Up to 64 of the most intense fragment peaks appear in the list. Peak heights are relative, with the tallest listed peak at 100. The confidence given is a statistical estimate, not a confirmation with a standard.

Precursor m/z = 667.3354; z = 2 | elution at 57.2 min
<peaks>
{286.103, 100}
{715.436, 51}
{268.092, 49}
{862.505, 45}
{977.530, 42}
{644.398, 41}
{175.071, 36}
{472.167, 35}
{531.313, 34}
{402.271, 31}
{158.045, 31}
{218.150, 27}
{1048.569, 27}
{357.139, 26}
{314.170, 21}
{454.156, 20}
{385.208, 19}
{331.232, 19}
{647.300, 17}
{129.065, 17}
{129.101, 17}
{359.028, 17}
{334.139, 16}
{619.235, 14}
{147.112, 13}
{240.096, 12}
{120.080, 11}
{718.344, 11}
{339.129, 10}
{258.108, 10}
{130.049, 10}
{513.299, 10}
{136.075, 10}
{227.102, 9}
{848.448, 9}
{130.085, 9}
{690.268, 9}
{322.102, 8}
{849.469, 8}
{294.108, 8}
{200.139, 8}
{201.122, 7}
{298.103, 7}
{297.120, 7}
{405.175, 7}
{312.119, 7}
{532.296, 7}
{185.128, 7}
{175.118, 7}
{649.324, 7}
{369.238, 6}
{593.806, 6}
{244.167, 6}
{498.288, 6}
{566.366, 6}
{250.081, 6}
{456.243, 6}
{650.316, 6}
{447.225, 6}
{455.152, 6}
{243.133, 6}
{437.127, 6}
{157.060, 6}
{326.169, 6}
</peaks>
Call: [Formyl]-EQADFAIEALAK (uncertain) or [Formyl]-EQADFALEALAK (uncertain)
These differ only by I and L, which have the same mass.
Neutral mass: 1332.656 Da
Fragment ions, taking the likeliest candidate: 147.112 y(1), 218.150 y(2), 331.232 y(3), 402.271 y(4), 531.313 y(5), 644.398 y(6), 715.436 y(7), 862.505 y(8), 977.530 y(9), 1048.569 y(10), 158.045 b(1), 286.103 b(2), 357.139 b(3), 472.167 b(4), 619.235 b(5), 690.268 b(6), 129.101 y(1)-H2O, 130.085 y(1)-NH3, 200.139 y(2)-H2O, 201.122 y(2)-NH3, 513.299 y(5)-H2O, 268.092 b(2)-H2O, 339.129 b(3)-H2O, 454.156 b(4)-H2O, 130.049 a(1), 258.108 a(2), 185.128 int AI, 243.133 int IE, 314.170 int AIE, 334.139 int ADF, 385.208 int AIEA, 405.175 int ADFA, 447.225 int DFAI, 120.080 immonium F

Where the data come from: The sample comes from Mus musculus. Proteins were cut into peptides with trypsin. MS/MS on Orbitrap Fusion Lumos, fragmentation by HCD.